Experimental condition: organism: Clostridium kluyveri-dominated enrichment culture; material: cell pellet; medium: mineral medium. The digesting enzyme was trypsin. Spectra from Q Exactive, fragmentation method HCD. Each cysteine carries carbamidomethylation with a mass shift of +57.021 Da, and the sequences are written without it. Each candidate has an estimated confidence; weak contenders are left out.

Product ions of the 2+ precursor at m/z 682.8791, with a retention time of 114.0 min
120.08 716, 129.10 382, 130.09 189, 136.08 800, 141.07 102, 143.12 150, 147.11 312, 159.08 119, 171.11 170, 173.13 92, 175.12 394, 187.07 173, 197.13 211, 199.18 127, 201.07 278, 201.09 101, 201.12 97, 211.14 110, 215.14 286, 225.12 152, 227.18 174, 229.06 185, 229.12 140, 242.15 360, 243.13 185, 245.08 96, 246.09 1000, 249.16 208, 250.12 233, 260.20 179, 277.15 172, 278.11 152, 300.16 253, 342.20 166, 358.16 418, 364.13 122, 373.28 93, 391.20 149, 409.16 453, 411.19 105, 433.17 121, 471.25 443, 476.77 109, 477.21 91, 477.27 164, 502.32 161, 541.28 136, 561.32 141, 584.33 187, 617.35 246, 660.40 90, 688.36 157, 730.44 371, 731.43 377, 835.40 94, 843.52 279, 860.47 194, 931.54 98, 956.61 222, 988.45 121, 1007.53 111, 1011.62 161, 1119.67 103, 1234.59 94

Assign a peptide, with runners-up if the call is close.
MNYLIIDELIK [99%]

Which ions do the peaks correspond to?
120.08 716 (n/a), 129.10 382 (y1-H2O), 130.09 189 (y1-NH3), 136.08 800 (imm(Y)), 141.07 102 (n/a), 143.12 150 (n/a), 147.11 312 (y1), 159.08 119 (n/a), 171.11 170 (n/a), 173.13 92 (n/a), 175.12 394 (n/a), 187.07 173 (n/a), 197.13 211 (n/a), 199.18 127 (n/a), 201.07 278 (n/a), 201.09 101 (n/a), 201.12 97 (n/a), 211.14 110 (n/a), 215.14 286 (n/a), 225.12 152 (n/a), 227.18 174 (n/a), 229.06 185 (b2-NH3), 229.12 140 (n/a), 242.15 360 (n/a), 243.13 185 (n/a), 245.08 96 (n/a), 246.09 1000 (b2), 249.16 208 (n/a), 250.12 233 (n/a), 260.20 179 (y2), 277.15 172 (n/a), 278.11 152 (n/a), 300.16 253 (n/a), 342.20 166 (internal-IID), 358.16 418 (internal-IDE), 364.13 122 (n/a), 373.28 93 (y3), 391.20 149 (internal-NYL), 409.16 453 (b3), 411.19 105 (n/a), 433.17 121 (n/a), 471.25 443 (internal-IIDE), 476.77 109 (n/a), 477.21 91 (n/a), 477.27 164 (n/a), 502.32 161 (y4), 541.28 136 (n/a), 561.32 141 (n/a), 584.33 187 (n/a), 617.35 246 (y5), 660.40 90 (n/a), 688.36 157 (n/a), 730.44 371 (y6), 731.43 377 (n/a), 835.40 94 (n/a), 843.52 279 (y7), 860.47 194 (n/a), 931.54 98 (n/a), 956.61 222 (y8), 988.45 121 (n/a), 1007.53 111 (n/a), 1011.62 161 (n/a), 1119.67 103 (y9), 1234.59 94 (n/a)

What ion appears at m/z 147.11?
Assignment for m/z 147.11: y1, i.e. the last residue (K), charge 1+.

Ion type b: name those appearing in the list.
b2 and b3.

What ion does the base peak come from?
Ion: b2. m/z: 246.09. Corresponds to the first 2 residues (MN), charge 1+.

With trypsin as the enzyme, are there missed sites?
There are none.